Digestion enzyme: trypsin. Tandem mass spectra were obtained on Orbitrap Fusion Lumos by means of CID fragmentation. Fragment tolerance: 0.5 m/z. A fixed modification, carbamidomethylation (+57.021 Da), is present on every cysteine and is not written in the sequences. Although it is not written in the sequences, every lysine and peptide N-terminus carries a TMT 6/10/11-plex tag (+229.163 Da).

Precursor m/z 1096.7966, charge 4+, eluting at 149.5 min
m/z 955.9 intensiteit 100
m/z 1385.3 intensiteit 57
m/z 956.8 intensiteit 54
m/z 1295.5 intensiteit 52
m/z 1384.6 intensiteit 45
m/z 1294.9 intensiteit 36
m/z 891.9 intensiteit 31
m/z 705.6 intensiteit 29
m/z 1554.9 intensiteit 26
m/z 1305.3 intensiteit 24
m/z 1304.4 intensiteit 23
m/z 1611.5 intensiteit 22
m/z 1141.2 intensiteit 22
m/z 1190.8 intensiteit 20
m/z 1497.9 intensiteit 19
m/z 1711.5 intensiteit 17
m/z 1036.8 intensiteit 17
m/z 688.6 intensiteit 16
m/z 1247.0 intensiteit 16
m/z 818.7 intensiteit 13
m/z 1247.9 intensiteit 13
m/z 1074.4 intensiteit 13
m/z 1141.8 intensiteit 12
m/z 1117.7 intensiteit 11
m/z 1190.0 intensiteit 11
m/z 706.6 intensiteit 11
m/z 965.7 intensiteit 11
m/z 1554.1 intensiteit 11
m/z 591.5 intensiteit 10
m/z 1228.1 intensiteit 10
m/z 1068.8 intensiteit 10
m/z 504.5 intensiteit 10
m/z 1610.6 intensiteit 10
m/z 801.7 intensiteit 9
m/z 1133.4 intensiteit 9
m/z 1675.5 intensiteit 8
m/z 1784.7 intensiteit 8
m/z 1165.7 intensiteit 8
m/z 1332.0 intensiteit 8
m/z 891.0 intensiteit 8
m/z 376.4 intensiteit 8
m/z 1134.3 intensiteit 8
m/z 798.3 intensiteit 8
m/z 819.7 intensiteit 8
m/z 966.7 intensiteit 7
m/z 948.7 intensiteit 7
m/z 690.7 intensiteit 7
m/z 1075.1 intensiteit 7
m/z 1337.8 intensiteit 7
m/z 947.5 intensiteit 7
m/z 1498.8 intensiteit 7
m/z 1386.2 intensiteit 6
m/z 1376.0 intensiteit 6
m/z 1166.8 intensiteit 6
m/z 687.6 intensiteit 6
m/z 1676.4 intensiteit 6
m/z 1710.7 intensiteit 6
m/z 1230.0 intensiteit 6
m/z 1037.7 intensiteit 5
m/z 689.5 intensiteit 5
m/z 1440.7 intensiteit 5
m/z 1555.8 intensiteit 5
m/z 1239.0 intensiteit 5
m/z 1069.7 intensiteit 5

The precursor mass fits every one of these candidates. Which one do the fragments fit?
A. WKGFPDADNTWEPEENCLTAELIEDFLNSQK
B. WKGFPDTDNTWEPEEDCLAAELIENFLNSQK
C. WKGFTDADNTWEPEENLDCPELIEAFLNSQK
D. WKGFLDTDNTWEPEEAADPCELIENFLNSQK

The answer is C.

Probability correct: 99%
Peak annotations: {"376.4": "y1", "504.5": "y2", "591.5": "y3", "687.6": "y4-H2O", "688.6": "y4-NH3", "689.5": "y4-NH3+i", "690.7": "b8(2+)", "705.6": "y4", "706.6": "y4+i", "798.3": "b10(2+)", "801.7": "y5-NH3", "818.7": "y5", "819.7": "y5+i", "891.0": "b11(2+)", "948.7": "y6-NH3", "955.9": "b12(2+)", "965.7": "y6", "966.7": "y6+i", "1036.8": "y7", "1037.7": "y7+i", "1068.8": "b14(2+)", "1133.4": "b15(2+)", "1165.7": "y8", "1166.8": "y8+i", "1190.0": "y18(2+) or b16(2+)", "1247.0": "b17(2+)", "1295.5": "b18-H2O(2+)", "1304.4": "b18(2+)", "1384.6": "b19(2+)", "1554.1": "b22(2+)", "1610.6": "b23(2+)", "1710.7": "b25(2+)"}